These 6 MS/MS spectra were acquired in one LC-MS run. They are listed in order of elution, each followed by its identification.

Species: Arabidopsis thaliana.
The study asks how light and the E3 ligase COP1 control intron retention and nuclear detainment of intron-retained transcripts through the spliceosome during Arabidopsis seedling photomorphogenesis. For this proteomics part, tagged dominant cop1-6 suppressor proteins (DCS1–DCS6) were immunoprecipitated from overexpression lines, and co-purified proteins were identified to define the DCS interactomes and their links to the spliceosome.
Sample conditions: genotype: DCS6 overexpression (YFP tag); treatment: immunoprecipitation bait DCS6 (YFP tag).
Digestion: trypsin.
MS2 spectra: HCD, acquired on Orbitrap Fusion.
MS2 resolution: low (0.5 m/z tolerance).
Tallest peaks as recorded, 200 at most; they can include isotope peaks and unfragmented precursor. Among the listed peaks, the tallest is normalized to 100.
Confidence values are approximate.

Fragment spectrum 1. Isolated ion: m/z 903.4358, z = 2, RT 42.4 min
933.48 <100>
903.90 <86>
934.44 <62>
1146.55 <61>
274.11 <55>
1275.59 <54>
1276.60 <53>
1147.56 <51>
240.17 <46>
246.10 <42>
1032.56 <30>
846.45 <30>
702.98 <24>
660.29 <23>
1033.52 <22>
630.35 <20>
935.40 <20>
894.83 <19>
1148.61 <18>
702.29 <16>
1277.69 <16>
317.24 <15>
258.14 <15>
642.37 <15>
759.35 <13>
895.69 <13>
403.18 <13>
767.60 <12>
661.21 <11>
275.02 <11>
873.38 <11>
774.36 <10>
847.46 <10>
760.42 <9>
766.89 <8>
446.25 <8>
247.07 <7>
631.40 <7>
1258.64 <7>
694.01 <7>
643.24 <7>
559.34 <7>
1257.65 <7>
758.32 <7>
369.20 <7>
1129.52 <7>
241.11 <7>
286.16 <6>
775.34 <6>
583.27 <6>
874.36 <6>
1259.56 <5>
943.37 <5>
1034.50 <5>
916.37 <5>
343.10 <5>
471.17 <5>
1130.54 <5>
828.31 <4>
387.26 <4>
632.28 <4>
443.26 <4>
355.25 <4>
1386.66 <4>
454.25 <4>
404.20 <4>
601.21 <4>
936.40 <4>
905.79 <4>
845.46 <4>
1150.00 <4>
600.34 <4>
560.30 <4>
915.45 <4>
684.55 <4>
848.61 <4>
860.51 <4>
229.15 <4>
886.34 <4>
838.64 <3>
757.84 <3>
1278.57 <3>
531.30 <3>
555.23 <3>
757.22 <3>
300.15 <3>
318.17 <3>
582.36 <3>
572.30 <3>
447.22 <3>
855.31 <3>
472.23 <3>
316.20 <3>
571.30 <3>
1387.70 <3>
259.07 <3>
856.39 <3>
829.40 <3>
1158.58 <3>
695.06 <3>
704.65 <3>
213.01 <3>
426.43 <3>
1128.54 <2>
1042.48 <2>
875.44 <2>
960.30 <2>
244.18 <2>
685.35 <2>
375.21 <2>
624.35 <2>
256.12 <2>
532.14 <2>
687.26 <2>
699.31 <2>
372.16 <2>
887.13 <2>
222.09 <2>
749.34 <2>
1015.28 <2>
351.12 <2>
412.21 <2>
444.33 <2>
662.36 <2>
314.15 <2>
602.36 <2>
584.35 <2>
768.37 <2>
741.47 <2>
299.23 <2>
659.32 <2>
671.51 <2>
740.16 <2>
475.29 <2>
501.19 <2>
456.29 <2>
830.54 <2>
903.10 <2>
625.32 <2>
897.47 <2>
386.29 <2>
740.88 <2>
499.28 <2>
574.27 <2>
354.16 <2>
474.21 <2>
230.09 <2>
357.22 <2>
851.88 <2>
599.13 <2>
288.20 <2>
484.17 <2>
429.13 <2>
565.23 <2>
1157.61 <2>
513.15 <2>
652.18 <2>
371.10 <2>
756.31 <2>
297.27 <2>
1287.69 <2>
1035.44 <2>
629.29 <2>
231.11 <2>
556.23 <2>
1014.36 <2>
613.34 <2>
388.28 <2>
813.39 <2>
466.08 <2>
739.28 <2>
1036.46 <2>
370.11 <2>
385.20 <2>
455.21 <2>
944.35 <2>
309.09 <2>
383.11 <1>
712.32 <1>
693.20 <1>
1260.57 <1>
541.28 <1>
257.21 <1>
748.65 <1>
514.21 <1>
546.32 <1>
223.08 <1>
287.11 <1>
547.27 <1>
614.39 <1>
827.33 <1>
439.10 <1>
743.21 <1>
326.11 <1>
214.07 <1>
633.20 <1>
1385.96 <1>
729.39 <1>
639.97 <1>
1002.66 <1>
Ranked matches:
#1 SWEKENVSSEALEAAR (0.99)
Calculated monoisotopic mass: 1804.8592 Da | Bonds covered: 12 of 15
Assigned peaks:
y(3): 317.24
y(4): 446.25
y(5): 559.34
y(6): 630.35
y(7): 759.35
y(8): 846.45
y(9): 933.48
y(10): 1032.56
y(11): 1146.55
y(12): 1275.59
y(13)++: 702.29
y(14)++: 766.89
b(2): 274.11
b(3): 403.18
b(4): 531.30
b(5): 660.29
b(6): 774.36
b(7): 873.38
y(2)-NH3: 229.15
y(3)-NH3: 300.15
y(9)-H2O: 915.45
y(11)-H2O: 1128.54
y(11)-NH3: 1129.52
y(12)-H2O: 1257.65
y(13)-NH3: 1386.66
b(2)-H2O: 256.12
b(5)-H2O: 642.37
b(6)-NH3: 757.22
b(7)-H2O: 855.31
b(8)-NH3: 943.37
b(10)-H2O: 1158.58
a(3): 375.21
a(7): 845.46
y(2) or a(2): 246.10
b(3) iso1: 404.20
y(4) iso1: 447.22
y(6) iso1: 631.40
b(5) iso1: 661.21
b(6) iso1: 775.34
y(8) iso1: 847.46
b(7) iso1: 874.36
y(9) iso1: 934.44
b(8)-NH3 iso1: 944.35
y(10) iso1: 1033.52
y(11)-NH3 iso1: 1130.54
y(11) iso1: 1147.56
y(12) iso1: 1276.60
y(13)-NH3 iso1: 1387.70

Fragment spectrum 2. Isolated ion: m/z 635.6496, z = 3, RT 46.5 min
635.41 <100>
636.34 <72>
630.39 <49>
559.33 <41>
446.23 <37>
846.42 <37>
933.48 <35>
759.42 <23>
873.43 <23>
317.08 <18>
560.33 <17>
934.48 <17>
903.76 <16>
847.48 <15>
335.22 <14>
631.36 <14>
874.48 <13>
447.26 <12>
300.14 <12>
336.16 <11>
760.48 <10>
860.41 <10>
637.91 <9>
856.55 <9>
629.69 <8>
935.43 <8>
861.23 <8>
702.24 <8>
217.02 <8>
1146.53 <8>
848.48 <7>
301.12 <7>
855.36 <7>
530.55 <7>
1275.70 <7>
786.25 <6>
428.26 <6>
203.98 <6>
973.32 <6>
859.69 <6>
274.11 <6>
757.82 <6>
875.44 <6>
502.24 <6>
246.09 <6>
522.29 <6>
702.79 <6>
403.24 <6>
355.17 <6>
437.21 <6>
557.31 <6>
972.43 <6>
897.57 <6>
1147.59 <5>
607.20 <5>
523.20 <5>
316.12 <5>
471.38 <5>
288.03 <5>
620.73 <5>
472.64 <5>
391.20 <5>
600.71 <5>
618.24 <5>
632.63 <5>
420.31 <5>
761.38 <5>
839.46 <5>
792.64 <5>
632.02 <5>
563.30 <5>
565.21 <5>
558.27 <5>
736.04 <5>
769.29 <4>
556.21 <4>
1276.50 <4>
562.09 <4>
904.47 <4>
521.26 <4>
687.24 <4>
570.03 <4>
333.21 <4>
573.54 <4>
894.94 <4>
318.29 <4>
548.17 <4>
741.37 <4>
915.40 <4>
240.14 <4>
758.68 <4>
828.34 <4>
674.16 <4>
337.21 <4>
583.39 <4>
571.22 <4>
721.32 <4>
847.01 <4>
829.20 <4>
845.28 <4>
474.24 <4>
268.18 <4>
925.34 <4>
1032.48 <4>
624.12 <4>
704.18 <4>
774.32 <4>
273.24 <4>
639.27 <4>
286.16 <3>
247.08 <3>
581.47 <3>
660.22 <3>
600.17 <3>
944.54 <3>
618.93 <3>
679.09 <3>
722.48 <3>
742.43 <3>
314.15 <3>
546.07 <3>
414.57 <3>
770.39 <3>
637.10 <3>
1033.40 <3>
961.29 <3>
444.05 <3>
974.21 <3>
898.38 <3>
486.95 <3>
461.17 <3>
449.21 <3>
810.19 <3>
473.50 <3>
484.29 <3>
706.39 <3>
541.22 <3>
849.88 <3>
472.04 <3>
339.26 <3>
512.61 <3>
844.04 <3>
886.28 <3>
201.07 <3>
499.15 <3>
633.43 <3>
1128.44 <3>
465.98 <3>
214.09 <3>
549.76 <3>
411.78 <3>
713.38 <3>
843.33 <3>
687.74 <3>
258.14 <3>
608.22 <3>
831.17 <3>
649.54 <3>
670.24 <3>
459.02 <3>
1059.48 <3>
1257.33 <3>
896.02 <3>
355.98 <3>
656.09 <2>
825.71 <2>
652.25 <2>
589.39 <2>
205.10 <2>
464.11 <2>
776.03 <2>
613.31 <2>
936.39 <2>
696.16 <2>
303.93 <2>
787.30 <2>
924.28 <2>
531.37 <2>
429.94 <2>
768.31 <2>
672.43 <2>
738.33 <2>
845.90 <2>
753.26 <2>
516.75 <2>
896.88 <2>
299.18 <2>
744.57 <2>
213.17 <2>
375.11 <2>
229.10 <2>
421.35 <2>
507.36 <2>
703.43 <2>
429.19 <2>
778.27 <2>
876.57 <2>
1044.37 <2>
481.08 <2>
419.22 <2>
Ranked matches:
#1 VSWEKENVSSEALEAAR (0.99)
Calculated monoisotopic mass: 1903.9276 Da | Bonds covered: 11 of 16
Assigned peaks:
y(2): 246.09
y(3): 317.08
y(4): 446.23
y(5): 559.33
y(6): 630.39
y(8): 846.42
y(9): 933.48
y(10): 1032.48
y(15)++: 860.41
y(16)++: 903.76
b(4): 502.24
b(7): 873.43
b(7)++: 437.21
b(8): 972.43
b(9): 1059.48
b(9)++: 530.55
y(3)-NH3: 300.14
b(3)-H2O: 355.17
y(7) or b(6): 759.42
y(4) iso1: 447.26
y(5) iso1: 560.33
y(6) iso1: 631.36
b(7) iso1: 874.48
y(9) iso1: 934.48

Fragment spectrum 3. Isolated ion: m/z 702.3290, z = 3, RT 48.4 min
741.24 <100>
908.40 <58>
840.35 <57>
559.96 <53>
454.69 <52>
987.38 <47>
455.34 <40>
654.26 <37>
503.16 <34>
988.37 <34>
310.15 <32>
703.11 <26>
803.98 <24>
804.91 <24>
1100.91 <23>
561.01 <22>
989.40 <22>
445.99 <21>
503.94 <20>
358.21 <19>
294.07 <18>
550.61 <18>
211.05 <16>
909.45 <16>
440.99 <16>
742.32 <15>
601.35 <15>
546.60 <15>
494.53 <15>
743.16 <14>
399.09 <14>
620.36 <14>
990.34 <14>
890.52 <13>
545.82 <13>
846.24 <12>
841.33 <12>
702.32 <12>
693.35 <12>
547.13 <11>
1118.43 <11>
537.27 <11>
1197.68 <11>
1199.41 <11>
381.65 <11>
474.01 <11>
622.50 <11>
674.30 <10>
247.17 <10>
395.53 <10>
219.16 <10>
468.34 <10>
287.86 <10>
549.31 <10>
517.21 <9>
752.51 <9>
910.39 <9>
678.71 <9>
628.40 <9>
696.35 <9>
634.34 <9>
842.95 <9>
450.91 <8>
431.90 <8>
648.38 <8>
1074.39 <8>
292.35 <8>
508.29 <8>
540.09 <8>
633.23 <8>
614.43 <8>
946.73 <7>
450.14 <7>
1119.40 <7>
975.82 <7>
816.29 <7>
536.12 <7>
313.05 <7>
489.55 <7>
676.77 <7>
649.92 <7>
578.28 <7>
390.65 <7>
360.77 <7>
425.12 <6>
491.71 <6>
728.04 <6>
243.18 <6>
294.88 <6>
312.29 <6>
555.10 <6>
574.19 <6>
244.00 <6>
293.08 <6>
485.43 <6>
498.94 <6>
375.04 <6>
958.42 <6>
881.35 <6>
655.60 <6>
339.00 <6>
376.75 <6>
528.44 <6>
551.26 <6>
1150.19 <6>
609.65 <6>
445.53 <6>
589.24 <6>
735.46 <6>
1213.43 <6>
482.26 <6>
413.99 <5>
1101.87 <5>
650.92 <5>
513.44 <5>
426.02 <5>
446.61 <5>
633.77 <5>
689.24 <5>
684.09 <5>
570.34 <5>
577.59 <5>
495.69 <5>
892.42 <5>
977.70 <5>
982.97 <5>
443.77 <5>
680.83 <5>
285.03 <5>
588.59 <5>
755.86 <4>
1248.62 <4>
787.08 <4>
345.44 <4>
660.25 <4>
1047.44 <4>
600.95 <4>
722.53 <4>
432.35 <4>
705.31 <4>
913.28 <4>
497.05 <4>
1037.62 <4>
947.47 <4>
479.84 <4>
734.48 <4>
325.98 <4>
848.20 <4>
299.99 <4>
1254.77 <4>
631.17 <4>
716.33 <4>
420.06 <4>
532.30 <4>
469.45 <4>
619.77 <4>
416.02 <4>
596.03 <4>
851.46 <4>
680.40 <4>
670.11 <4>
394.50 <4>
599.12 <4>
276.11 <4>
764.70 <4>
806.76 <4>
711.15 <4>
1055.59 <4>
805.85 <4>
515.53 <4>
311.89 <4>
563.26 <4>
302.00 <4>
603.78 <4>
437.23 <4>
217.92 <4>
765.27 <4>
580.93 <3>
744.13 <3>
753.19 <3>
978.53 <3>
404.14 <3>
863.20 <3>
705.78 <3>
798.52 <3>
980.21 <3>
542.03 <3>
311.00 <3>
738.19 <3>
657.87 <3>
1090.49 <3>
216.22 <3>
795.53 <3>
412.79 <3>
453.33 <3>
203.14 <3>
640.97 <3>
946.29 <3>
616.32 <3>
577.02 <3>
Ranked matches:
#1 GVHFHN(deam)SQPLFVSGGDDYK (0.90)
Calculated monoisotopic mass: 2103.9650 Da | Bonds covered: 10 of 18
Assigned peaks:
y(2): 310.15
y(6): 654.26
y(7): 741.24
y(8): 840.35
y(9): 987.38
y(11): 1197.68
b(3): 294.07
b(5): 578.28
b(6): 693.35
b(8): 908.40
b(8)++: 454.69
b(9)++: 503.16
b(10): 1118.43
b(10)++: 559.96
precursor-H2O+++: 696.35
y(7) iso1: 742.32
y(8) iso1: 841.33
b(8) iso1: 909.45
y(9) iso1: 988.37
b(10) iso1: 1119.40

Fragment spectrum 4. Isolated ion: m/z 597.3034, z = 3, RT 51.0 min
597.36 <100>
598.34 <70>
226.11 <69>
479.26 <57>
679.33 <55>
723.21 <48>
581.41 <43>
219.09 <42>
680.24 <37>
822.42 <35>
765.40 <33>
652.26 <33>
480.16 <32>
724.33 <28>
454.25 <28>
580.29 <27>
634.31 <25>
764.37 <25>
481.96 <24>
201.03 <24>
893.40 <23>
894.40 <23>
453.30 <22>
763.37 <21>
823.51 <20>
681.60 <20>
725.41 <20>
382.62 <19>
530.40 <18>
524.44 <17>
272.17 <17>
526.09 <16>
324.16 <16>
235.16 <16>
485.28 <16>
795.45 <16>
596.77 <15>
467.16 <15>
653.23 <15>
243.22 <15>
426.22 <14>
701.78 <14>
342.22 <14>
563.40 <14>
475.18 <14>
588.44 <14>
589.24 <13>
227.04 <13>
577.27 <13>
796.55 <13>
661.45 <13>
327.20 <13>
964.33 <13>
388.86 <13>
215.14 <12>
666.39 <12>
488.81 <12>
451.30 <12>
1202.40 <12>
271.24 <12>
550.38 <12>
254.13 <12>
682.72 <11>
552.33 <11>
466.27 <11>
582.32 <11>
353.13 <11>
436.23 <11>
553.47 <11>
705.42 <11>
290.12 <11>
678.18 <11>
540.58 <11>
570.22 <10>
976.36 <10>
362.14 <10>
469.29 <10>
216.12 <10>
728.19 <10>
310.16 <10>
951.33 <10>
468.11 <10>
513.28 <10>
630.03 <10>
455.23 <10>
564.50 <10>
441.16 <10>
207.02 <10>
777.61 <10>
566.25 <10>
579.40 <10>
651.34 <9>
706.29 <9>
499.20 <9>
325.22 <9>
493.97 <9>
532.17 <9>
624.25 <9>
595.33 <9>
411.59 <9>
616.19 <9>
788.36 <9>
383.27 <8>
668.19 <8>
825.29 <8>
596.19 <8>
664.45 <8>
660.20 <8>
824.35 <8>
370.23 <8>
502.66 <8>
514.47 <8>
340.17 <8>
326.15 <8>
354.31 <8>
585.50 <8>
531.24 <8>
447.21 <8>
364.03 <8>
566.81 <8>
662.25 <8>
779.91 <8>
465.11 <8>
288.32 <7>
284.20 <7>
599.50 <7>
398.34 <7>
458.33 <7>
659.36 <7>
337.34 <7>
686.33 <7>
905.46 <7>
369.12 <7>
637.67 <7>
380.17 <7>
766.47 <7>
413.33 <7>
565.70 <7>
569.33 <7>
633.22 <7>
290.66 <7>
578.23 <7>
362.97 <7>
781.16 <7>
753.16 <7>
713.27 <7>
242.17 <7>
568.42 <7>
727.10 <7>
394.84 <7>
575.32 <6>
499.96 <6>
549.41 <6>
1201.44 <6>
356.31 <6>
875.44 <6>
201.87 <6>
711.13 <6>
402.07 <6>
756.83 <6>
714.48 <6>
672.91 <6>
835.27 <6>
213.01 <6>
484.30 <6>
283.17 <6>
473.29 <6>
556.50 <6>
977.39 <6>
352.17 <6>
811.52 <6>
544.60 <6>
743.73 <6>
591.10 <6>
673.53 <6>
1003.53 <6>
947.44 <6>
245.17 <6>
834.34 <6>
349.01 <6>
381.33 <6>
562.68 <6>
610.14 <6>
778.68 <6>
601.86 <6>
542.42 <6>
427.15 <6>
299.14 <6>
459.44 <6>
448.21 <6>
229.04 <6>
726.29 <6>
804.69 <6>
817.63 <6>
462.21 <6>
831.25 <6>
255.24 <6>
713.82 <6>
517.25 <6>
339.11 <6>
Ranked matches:
#1 VTPQPGVPPEEAGAAVAAE (0.90)
Calculated monoisotopic mass: 1788.8894 Da | Bonds covered: 9 of 18
Assigned peaks:
y(2): 219.09
y(3): 290.12
y(8): 659.36
y(9): 788.36
b(2): 201.03
b(4): 426.22
b(6): 580.29
b(7): 679.33
b(18)++: 822.42
b(4) iso1: 427.15

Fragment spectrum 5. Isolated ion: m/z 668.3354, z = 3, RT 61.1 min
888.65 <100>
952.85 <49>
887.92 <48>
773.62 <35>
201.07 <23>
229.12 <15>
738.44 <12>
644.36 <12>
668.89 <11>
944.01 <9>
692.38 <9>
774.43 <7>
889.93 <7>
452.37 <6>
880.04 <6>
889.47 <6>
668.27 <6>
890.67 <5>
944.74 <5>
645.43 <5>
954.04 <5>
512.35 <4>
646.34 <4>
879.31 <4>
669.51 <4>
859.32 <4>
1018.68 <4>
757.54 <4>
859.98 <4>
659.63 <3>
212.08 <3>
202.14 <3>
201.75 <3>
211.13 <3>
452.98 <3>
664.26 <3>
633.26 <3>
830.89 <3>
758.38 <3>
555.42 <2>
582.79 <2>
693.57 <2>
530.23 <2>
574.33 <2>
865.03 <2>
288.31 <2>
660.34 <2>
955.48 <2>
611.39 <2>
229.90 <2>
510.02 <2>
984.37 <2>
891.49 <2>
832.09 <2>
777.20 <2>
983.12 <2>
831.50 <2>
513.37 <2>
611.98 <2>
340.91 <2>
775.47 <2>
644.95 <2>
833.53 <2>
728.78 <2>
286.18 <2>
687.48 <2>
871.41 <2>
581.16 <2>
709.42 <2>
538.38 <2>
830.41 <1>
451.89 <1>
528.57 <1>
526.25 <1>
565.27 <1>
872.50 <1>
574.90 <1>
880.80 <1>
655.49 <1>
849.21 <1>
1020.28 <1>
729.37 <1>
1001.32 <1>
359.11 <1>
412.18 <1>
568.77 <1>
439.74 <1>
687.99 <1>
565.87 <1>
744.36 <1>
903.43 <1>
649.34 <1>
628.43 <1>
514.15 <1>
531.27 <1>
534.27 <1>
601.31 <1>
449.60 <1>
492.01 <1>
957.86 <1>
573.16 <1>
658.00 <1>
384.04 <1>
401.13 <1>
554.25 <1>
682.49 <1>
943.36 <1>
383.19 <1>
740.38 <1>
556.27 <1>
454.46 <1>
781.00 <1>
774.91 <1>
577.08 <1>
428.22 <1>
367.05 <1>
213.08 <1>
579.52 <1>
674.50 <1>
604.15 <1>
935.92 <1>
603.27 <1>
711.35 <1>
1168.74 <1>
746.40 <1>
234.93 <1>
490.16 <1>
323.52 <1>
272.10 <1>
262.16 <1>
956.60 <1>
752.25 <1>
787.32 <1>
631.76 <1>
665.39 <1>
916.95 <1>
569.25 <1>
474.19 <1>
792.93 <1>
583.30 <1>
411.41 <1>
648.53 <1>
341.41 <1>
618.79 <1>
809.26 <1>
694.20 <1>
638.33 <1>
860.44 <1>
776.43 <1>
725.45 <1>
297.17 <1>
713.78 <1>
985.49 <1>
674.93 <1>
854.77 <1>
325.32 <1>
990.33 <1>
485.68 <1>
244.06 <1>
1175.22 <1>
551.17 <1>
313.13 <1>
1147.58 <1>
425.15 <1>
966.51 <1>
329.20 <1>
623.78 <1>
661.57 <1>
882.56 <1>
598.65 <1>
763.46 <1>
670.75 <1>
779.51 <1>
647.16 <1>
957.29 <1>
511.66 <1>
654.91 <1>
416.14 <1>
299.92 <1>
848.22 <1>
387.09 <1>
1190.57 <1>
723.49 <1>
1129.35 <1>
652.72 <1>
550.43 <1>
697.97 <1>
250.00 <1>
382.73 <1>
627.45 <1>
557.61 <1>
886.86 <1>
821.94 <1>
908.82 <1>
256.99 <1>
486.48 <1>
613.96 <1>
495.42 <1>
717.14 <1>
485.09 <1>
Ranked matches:
#1 VEGGDAGNRENFINELIR (0.99)
Calculated monoisotopic mass: 2001.9868 Da | Bonds covered: 10 of 17
Assigned peaks:
y(2): 288.31
y(4): 530.23
y(5): 644.36
y(6): 757.54
y(8): 1018.68
y(9)++: 574.33
y(13)++: 773.62
y(14)++: 830.89
y(16)++: 887.92
y(17)++: 952.85
b(2): 229.12
y(4)-H2O: 512.35
b(2)-H2O: 211.13
a(2) or y(3)++: 201.07
y(4)-H2O iso1: 513.37

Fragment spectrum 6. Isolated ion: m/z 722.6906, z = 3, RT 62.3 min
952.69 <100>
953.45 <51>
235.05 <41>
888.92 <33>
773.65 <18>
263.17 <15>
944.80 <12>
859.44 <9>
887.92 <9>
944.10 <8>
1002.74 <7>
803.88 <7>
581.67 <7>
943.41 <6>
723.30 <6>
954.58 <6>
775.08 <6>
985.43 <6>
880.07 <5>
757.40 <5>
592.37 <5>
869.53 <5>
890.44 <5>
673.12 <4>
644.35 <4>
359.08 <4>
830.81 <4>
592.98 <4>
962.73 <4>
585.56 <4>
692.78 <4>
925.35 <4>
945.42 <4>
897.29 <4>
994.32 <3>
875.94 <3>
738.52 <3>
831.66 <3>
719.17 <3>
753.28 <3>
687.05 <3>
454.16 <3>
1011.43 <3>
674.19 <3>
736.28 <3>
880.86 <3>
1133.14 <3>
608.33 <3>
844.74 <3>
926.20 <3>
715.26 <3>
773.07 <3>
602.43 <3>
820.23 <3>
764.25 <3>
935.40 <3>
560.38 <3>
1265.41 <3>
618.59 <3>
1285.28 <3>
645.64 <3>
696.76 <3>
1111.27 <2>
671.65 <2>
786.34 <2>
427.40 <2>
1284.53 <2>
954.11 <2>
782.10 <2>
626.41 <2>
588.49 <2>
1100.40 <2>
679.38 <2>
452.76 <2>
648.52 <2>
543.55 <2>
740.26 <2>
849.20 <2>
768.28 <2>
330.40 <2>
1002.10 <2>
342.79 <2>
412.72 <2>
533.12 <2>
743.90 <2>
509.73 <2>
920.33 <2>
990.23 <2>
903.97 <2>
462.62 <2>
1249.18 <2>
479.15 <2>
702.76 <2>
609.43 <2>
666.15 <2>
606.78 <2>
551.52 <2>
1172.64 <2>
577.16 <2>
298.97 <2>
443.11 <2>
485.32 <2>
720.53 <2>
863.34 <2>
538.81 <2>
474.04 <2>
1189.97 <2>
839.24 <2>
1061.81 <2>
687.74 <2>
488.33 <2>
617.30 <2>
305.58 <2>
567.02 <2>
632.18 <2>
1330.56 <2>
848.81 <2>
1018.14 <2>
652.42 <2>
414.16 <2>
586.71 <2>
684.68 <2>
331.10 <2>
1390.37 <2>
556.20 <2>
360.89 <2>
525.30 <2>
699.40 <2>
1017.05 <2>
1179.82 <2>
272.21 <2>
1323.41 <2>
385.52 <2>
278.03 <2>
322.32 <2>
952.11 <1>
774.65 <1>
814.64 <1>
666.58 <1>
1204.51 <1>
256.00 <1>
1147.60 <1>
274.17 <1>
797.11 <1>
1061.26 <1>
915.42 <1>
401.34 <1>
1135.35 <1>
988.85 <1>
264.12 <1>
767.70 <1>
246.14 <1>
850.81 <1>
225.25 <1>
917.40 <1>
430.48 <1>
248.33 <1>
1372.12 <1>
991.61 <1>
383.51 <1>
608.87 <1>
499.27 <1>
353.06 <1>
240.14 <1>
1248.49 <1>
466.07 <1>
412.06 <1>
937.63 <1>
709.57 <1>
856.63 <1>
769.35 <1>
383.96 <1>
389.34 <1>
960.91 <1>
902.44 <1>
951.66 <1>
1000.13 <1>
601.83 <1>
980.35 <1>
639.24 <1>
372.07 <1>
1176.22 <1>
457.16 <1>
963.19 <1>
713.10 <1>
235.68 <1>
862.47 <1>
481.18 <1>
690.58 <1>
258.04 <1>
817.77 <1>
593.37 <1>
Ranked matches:
#1 YVEGGDAGNRENFINELIR (0.99)
Calculated monoisotopic mass: 2165.0501 Da | Bonds covered: 7 of 18
Assigned peaks:
y(5): 644.35
y(6): 757.40
y(13)++: 773.65
y(15)++: 859.44
y(16)++: 887.92
y(17)++: 952.69
y(18)++: 1002.10
b(2): 263.17
a(2): 235.05